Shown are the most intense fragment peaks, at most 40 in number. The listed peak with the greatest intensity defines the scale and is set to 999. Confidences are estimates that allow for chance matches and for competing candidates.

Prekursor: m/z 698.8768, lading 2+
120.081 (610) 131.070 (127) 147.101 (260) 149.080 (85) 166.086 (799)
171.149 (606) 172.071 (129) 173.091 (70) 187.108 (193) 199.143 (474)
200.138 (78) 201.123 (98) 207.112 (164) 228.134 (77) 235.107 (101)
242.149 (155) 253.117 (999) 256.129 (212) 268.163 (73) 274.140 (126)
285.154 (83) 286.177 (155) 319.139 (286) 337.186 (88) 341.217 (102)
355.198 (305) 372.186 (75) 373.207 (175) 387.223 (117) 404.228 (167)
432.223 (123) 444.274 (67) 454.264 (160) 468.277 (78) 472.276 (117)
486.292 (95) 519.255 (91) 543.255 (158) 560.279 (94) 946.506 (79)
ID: VVSSVLQFGNISF [99%]
Molecular formula: C65H101N15O19
Theoretical neutral mass: 1395.7398 Da
Backbone bonds with an ion: 6 of 12
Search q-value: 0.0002
From protein: Myosin-10 (MYH10, P35580)
Protein positions: 349-361
Organism: Homo sapiens
Measured neutral mass: 1395.739 Da
Termini: one end was not made by the enzyme
Peak labels: y2 (253.117) | y1 (166.086) | immonium F (120.081) | a2 (171.149) | b2 (199.143) | b4-18 (355.198) | internal FGN (319.139) | internal VSS-18 (256.129) | internal VS (187.108) | b4 (373.207) | b5-18 (454.264) | b3 (286.177) | internal LQ (242.149) | internal GN (172.071) | internal VSS (274.140) | internal FGNI (432.223) | b5 (472.276) | internal SSVL (387.223) | internal VLQ (341.217) | y2-18 (235.107) | internal IS (201.123) | y5-18 (519.255) | internal GNI (285.154) | internal NI-28 (200.138) | internal NI (228.134) | internal GNIS (372.186) | b3-18 (268.163)

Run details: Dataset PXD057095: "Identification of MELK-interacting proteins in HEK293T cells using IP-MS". Sample organism: Homo sapiens. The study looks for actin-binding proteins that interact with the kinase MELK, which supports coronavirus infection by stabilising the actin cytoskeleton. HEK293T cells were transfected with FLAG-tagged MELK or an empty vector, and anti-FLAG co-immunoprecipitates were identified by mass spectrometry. The sample: strain: HEK293T; material: cell lysate; extract: anti-FLAG immunoprecipitate, 3×FLAG peptide eluate; time: 48 h after transfection. The proteins were cleaved with trypsin. Fragmentation by HCD; spectra measured on Q Exactive HF.